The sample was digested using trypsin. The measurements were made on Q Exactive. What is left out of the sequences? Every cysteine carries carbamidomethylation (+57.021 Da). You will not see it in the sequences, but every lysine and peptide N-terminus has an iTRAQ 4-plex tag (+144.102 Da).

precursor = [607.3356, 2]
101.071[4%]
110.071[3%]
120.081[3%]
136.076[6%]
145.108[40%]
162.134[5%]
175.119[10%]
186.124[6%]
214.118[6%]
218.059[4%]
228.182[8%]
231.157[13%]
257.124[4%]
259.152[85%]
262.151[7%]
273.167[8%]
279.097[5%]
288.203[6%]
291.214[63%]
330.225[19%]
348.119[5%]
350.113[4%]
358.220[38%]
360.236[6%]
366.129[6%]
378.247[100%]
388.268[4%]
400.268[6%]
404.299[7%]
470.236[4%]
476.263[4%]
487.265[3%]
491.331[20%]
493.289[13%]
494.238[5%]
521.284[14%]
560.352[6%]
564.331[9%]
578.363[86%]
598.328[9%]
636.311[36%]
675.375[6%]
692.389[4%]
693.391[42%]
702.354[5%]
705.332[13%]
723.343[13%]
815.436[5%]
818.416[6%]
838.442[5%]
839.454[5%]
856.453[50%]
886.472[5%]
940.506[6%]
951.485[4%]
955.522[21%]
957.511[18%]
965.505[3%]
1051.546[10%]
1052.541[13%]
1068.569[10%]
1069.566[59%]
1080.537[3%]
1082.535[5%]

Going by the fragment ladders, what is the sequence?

From precursor m/z 607.3356 and charge 2+, the neutral mass comes to 1212.657 Da.

y series, read from the C-terminus, starting from water plus a proton (19.018):
y1 291.214: +272.196 = K(+144.10)
y2 378.247: +87.033 = S
y3 491.331: +113.084 = L/I
y4 578.363: +87.032 = S
y5 693.391: +115.028 = D
y6 856.453: +163.062 = Y
y7 955.522: +99.069 = V
Beyond the last y ion, up to the whole peptide (MH+): 258.14 = N with the terminal +144.10

Take a proton (1.007) as the start and read the b series from the N-terminus:
b1 259.152: +258.145 = N with the terminal +144.10
b2 358.220: +99.068 = V
b3 521.284: +163.064 = Y
b4 636.311: +115.027 = D
b5 723.343: +87.032 = S
Step from the last b ion to MH+ less water: 472.31 = a gap (residues unknown)

The matched peptide is NVYDSISK, calculated mass 1212.659 Da. These steps cannot tell L from I.

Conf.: 0.99
Interpreted peaks: 136.076 [imm(Y)], 145.108 [whole tag], 231.157 [a1], 259.152 [b1], 279.097 [int YD], 291.214 [y1], 330.225 [a2], 348.119 [int YDS-H2O], 358.220 [b2], 360.236 [y2-H2O], 366.129 [int YDS], 378.247 [y2], 491.331 [y3], 493.289 [a3], 521.284 [b3], 560.352 [y4-H2O], 578.363 [y4], 598.328 [precursor-H2O²⁺], 636.311 [b4], 675.375 [y5-H2O], 693.391 [y5], 705.332 [b5-H2O], 723.343 [b5], 818.416 [b6-H2O], 838.442 [y6-H2O], 856.453 [y6], 955.522 [y7]